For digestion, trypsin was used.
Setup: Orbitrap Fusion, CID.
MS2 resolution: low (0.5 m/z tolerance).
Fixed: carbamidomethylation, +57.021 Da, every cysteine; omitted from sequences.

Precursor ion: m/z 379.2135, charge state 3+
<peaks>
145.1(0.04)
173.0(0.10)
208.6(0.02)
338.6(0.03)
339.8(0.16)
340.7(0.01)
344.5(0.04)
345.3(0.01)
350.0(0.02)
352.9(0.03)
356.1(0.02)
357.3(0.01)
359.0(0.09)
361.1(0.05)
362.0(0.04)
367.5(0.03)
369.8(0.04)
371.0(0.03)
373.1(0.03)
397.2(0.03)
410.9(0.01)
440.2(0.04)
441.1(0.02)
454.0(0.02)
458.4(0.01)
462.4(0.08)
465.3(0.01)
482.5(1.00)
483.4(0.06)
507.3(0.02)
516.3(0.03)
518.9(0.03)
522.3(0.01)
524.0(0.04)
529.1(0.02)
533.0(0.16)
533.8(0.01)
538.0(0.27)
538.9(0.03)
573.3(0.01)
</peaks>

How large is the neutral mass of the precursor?
1134.619 Da, calculated as (m/z − 1.00728) × 3.

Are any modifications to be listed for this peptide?
No modification to report.

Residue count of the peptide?
The peptide is 10 residues long.

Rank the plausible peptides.
ATGLDFDLRK
How sure: firm

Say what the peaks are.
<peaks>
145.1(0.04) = a2+
173.0(0.10) = b2+
208.6(0.02) = none
338.6(0.03) = none
339.8(0.16) = y5++
340.7(0.01) = none
344.5(0.04) = none
345.3(0.01) = none
350.0(0.02) = none
352.9(0.03) = none
356.1(0.02) = none
357.3(0.01) = none
359.0(0.09) = none
361.1(0.05) = none
362.0(0.04) = none
367.5(0.03) = none
369.8(0.04) = none
371.0(0.03) = none
373.1(0.03) = none
397.2(0.03) = y6++
410.9(0.01) = none
440.2(0.04) = b5-H2O+
441.1(0.02) = b5-H2O+ isotope
454.0(0.02) = none
458.4(0.01) = none
462.4(0.08) = none
465.3(0.01) = none
482.5(1.00) = y8++
483.4(0.06) = none
507.3(0.02) = none
516.3(0.03) = none
518.9(0.03) = none
522.3(0.01) = none
524.0(0.04) = none
529.1(0.02) = none
533.0(0.16) = y9++
533.8(0.01) = none
538.0(0.27) = none
538.9(0.03) = none
573.3(0.01) = none
</peaks>

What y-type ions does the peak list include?
y5, y6, y8 and y9.

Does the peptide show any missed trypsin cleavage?
The count is 1, after R9.

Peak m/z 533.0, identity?
m/z 533.0 is labelled y9++, which refers to the last 9 residues (TGLDFDLRK), charge 2+.

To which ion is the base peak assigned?
That's y8++ at m/z 482.5, in other words the last 8 residues (GLDFDLRK), charge 2+.